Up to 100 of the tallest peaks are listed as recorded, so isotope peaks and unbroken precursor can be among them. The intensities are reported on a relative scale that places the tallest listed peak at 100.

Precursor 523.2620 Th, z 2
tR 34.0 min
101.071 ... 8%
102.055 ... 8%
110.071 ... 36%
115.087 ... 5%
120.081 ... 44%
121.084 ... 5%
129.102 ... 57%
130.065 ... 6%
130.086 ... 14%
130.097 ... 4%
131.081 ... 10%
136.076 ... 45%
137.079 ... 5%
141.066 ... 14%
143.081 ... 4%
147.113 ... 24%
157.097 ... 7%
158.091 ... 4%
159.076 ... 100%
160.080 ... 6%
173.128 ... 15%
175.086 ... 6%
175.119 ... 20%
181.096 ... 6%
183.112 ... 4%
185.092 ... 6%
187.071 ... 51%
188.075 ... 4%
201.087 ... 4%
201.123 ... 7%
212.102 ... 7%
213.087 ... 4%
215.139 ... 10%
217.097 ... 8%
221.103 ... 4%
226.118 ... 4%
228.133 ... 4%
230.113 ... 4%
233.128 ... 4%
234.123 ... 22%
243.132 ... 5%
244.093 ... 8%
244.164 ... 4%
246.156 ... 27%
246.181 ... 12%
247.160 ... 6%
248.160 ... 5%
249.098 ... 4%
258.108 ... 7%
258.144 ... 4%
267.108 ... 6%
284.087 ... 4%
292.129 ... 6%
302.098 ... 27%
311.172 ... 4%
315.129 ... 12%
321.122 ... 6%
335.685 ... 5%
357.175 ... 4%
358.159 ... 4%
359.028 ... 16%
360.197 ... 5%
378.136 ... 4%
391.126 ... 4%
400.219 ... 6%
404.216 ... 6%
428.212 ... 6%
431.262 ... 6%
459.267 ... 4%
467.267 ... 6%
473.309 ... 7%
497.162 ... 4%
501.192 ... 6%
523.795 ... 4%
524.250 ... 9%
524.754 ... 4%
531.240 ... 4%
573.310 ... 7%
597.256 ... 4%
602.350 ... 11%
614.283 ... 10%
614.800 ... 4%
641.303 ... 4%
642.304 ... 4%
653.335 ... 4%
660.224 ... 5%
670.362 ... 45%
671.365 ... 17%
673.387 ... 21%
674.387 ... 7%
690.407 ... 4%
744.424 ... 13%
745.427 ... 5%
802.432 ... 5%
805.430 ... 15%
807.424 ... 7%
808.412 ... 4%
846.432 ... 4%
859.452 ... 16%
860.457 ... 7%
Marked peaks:
- y(1) +K, 147.113
- y(2) +V, 246.181
- y(4) +NI, 473.309
- y(5) +E, 602.350
- y(6) +A, 673.387
- y(7) +A, 744.424
- y(8) +D, 859.452
- b(2) +DA, 187.071
- b(3) +D, 302.098
- y(1)-H2O, 129.102
- y(1)-NH3, 130.086
- b(3)-H2O, 284.087
- a(2), 159.076
- int. ADA, 258.108
- int. AEN, 315.129
- int. ENI, 357.175
- int. AENI, 428.212
- Imm-E, 102.055
- a(2)+i, 160.080
- b(2)+i, 188.075
- y(6)+i, 674.387
- y(7)+i, 745.427
- y(8)+i, 860.457
Sequence: DADAAENIVK
Confidence: 99%
Modifications: none
Calculated monoisotopic mass: 1044.5088 Da
Precursor error: +0.7 ppm
Intensity explained: 39%
Backbone bonds with an ion: 7 of 9
From protein: Double-strand break repair protein (mre11, Q9XYZ4)
Location: 479-488
Neutral mass: 1044.509 Da

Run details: Biological source: Drosophila melanogaster. Digestion of the proteins employed trypsin. Note that the data were acquired on Q Exactive with HCD fragmentation.